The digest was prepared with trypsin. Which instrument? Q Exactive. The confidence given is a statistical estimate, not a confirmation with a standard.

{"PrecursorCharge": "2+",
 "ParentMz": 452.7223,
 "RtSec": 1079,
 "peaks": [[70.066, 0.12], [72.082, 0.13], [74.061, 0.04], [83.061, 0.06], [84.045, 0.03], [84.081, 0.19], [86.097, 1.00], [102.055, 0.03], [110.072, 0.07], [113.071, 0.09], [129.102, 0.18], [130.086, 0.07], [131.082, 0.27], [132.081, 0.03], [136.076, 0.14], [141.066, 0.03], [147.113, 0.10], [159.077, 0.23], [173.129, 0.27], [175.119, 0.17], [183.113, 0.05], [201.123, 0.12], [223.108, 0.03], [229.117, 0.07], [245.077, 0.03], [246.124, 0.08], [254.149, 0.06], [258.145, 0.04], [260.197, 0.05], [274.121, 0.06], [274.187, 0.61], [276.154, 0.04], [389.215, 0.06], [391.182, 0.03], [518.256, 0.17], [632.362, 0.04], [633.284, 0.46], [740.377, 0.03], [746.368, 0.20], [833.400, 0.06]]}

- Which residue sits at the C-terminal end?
  Arginine, i.e. R.

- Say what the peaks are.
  [(72.082, "immonium V"), (84.045, "immonium E-H2O"), (86.097, "immonium L/I"), (102.055, "immonium E"), (131.082, "a2"), (141.066, "b2-H2O"), (159.077, "b2"), (173.129, "int SL-CO"), (175.119, "y1"), (183.113, "int SL-H2O"), (201.123, "int SL"), (229.117, "int LD"), (245.077, "int DE"), (254.149, "b3-H2O"), (274.187, "y2"), (389.215, "y3"), (518.256, "y4"), (633.284, "y5"), (746.368, "y6"), (833.400, "y7")]

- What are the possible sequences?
  ASLDEDVR
How sure: 99%

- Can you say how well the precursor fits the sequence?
  The calculated m/z comes out at 452.7222, for an error of +0.3 ppm.

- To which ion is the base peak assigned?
  m/z: 86.097 | Ion: immonium L/I | Description: the immonium ion of leucine or isoleucine

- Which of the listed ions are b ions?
  b2.

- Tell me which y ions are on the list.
  y1, y2, y3, y4, y5, y6 and y7.